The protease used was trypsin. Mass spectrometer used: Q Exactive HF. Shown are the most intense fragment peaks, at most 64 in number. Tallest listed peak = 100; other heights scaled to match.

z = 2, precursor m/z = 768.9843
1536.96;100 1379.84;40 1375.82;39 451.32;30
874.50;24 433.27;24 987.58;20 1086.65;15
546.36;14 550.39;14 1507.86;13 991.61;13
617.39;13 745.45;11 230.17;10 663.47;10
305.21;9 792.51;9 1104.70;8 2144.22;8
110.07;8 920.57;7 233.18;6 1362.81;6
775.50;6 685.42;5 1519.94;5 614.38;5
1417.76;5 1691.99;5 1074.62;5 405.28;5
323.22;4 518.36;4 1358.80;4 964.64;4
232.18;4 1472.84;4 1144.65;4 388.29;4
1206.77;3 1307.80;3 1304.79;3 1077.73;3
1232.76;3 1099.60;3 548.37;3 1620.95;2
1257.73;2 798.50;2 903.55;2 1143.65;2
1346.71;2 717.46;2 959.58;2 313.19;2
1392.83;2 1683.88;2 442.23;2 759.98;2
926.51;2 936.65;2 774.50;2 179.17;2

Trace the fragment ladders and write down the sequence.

The precursor m/z of 768.9843 at charge 2+ translates to a neutral mass of 1535.954 Da.

Stepping through the y ions from the C-terminus, beginning from water plus a proton (19.018):
y1 451.32: +432.30 = K(+304.21)
y2 550.39: +99.07 = V
y3 663.47: +113.08 = L/I
y4 792.51: +129.04 = E
y5 920.57: +128.06 = Q
y6 991.61: +71.04 = A
y7 1104.70: +113.09 = L/I
Delta (MH+ - last y): 432.26 = Q with the terminal +304.21

b series | from N-terminus | start H+ (1.007):
b1 433.27: +432.26 = Q with the terminal +304.21
b2 546.36: +113.09 = L/I
b3 617.39: +71.03 = A
b4 745.45: +128.06 = Q
b5 874.50: +129.05 = E
b6 987.58: +113.08 = L/I
b7 1086.65: +99.07 = V
Going from the last b ion to the whole peptide (MH+ minus water): 432.30 = K(+304.21)

Match = [TMTpro]-QIAQEIVK[TMTpro], mass (calc.) = 1535.953 Da. Caveat: nothing in these steps tells L from I.

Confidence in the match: near certain, 99%
Fragment annotation: 305.21 (tag ion) | 313.19 (int. IAQ) | 405.28 (a1) | 433.27 (b1) | 442.23 (int. IAQE) | 451.32 (y1) | 518.36 (a2) | 546.36 (b2) | 550.39 (y2) | 617.39 (b3) | 663.47 (y3) | 717.46 (a4) | 745.45 (b4) | 759.98 (prec-H2O 2+) | 774.50 (y4-H2O) | 792.51 (y4) | 874.50 (b5) | 903.55 (y5-NH3) | 920.57 (y5) | 959.58 (a6) | 987.58 (b6) | 991.61 (y6) | 1086.65 (b7) | 1104.70 (y7) | 1536.96 (prec)
Another precursor seems to contribute: [TMTpro]-K[TMTpro]QVLEGEDIAYK[TMTpro] (3+, m/z 769.12): 614.38 (y2) | 685.42 (y3) | 798.50 (y4) | 964.64 (b3) | 1077.73 (b4) | 1099.60 (y7) | 1206.77 (b5) | 1392.83 (b7) | 1507.86 (b8) | 1620.95 (b9) | 1691.99 (b10)